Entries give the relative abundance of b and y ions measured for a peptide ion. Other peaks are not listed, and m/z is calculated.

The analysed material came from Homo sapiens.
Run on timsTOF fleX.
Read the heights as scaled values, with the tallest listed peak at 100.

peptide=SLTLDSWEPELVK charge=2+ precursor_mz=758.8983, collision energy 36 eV
302.171 / 40 = b(3)+
359.265 / 59 = y(3)+
530.282 / 39 = b(5)+
585.361 / 48 = y(5)+
714.403 / 57 = y(6)+
803.393 / 22 = b(7)+
900.483 / 25 = y(7)+
932.436 / 43 = b(8)+
987.515 / 25 = y(8)+
1102.542 / 100 = y(9)+
1215.626 / 28 = y(10)+
1316.673 / 25 = y(11)+
1370.684 / 30 = b(12)+

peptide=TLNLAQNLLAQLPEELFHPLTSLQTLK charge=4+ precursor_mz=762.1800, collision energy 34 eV
215.139 / 4 = b(2)+
329.182 / 6 = b(3)+
361.245 / 6 = y(3)+
442.266 / 7 = b(4)+
452.279 / 7 = y(8)++
489.303 / 7 = y(4)+
500.806 / 11 = y(9)++
513.303 / 9 = b(5)+
569.335 / 6 = y(10)++
602.387 / 6 = y(5)+
641.362 / 18 = b(6)+
642.869 / 9 = y(11)++
689.419 / 12 = y(6)+
699.411 / 7 = y(12)++
755.405 / 23 = b(7)+
763.932 / 15 = y(13)++
790.467 / 4 = y(7)+
828.454 / 7 = y(14)++
868.489 / 17 = b(8)+
876.980 / 100 = y(15)++
903.551 / 6 = y(8)+
933.522 / 32 = y(16)++
981.573 / 11 = b(9)+
997.552 / 30 = y(17)++
1000.604 / 7 = y(9)+
1033.070 / 41 = y(18)++
1052.610 / 9 = b(10)+
1089.612 / 10 = y(19)++
1137.663 / 5 = y(10)+
1146.154 / 5 = y(20)++
1180.668 / 1 = b(11)+
1203.176 / 7 = y(21)++
1284.731 / 4 = y(11)+
1293.753 / 5 = b(12)+
1302.723 / 6 = y(23)++
1397.815 / 2 = y(12)+
1526.858 / 1 = y(13)+

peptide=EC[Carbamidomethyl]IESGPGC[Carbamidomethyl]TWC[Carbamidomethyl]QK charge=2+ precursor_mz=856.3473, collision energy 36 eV
290.081 / 35 = b(2)+
403.165 / 17 = b(3)+
435.202 / 28 = y(3)+
532.207 / 45 = b(4)+
619.239 / 25 = b(5)+
621.281 / 38 = y(4)+
676.261 / 41 = b(6)+
722.329 / 100 = y(5)+
773.313 / 9 = b(7)+
830.335 / 5 = b(8)+
882.360 / 18 = y(6)+
939.381 / 22 = y(7)+
990.366 / 17 = b(9)+
1036.434 / 30 = y(8)+
1093.455 / 27 = y(9)+
1180.487 / 36 = y(10)+
1277.493 / 9 = b(11)+
1309.530 / 8 = y(11)+
1422.614 / 20 = y(12)+

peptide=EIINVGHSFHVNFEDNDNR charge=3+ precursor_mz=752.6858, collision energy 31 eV
243.134 / 29 = b(2)+
289.162 / 74 = y(2)+
356.218 / 26 = b(3)+
470.261 / 41 = b(4)+
518.232 / 30 = y(4)+
567.788 / 41 = b(10)++
569.329 / 43 = b(5)+
617.322 / 38 = b(11)++
626.351 / 17 = b(6)+
630.274 / 49 = y(10)++
633.259 / 27 = y(5)+
674.344 / 51 = b(12)++
747.324 / 43 = y(12)++
747.878 / 39 = b(13)++
762.301 / 28 = y(6)+
763.410 / 10 = b(7)+
815.853 / 43 = y(13)++
844.364 / 100 = y(14)++
850.442 / 28 = b(8)+
869.913 / 37 = b(15)++
893.898 / 40 = y(15)++
909.370 / 24 = y(7)+
950.920 / 68 = y(16)++
984.448 / 32 = b(17)++
997.510 / 19 = b(9)+
1007.462 / 19 = y(17)++
1023.413 / 32 = y(8)+
1064.004 / 29 = y(18)++
1122.481 / 25 = y(9)+
1259.540 / 53 = y(10)+